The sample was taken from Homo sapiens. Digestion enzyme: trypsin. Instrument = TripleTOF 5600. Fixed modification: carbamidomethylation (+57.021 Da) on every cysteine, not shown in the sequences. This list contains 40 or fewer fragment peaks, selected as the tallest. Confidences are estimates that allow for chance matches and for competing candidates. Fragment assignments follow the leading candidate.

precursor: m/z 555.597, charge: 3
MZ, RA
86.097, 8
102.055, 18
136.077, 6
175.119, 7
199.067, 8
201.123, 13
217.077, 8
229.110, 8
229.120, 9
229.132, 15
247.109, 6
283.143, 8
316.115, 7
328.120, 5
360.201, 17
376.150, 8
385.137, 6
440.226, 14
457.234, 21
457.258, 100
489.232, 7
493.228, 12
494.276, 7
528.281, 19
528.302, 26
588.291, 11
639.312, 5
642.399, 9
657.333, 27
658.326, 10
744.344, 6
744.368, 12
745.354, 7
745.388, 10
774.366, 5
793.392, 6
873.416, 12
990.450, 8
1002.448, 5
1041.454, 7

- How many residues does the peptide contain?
  15 residues.

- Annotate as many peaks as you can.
  175.119 = y1, 360.201 = y3, 457.258 = y4, 229.132 = y4²⁺, 528.281 = y5, 657.333 = y6, 744.368 = y7, 873.416 = y8, 1002.448 = y9, 229.120 = b2, 493.228 = b4, 440.226 = y4-NH3, 639.312 = y6-H2O, 1041.454 = y10-H2O, 588.291 = b5-H2O, 774.366 = b7-H2O, 990.450 = b9-H2O, 201.123 = a2, 283.143 = int(PGQ), 316.115 = int(GEE), 86.097 = L/I immonium, 102.055 = E immonium, 136.077 = Y immonium

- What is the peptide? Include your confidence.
  VEYTLGEESEAPGQR - 99%

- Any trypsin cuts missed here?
  None present.

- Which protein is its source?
  Eukaryotic translation initiation factor 4 gamma 1 (EIF4G1, Q04637), residues 1422 to 1436.

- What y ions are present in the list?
  y1, y3, y4, y5, y6, y7, y8 and y9.

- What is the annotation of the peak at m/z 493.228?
  For m/z 493.228, the assignment is b4: the first 4 residues (VEYT), charge 1+.